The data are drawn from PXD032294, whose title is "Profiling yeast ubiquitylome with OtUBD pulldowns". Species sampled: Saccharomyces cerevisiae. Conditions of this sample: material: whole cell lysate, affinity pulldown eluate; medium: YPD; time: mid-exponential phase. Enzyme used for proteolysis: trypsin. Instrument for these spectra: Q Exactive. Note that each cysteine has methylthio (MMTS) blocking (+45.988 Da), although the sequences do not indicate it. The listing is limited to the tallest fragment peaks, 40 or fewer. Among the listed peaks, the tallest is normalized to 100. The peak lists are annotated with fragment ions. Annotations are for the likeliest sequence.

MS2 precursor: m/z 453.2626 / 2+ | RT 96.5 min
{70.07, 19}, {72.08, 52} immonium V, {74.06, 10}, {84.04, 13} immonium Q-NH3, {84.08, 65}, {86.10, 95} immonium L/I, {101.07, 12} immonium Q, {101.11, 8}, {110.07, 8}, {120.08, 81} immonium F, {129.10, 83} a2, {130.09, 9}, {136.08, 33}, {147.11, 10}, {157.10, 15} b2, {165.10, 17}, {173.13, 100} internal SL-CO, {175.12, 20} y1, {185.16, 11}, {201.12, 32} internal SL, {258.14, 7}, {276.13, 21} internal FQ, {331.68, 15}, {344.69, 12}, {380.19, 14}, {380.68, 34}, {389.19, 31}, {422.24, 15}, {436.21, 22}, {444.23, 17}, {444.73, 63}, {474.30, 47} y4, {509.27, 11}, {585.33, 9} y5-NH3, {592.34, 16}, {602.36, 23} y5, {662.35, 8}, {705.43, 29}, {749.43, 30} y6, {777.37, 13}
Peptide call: GVFQSLVR
Posterior probability: 0.99
Precursor error: -2.7 ppm | Organism: Saccharomyces cerevisiae | Order not shown by the fragments: G1-V2, S5-V7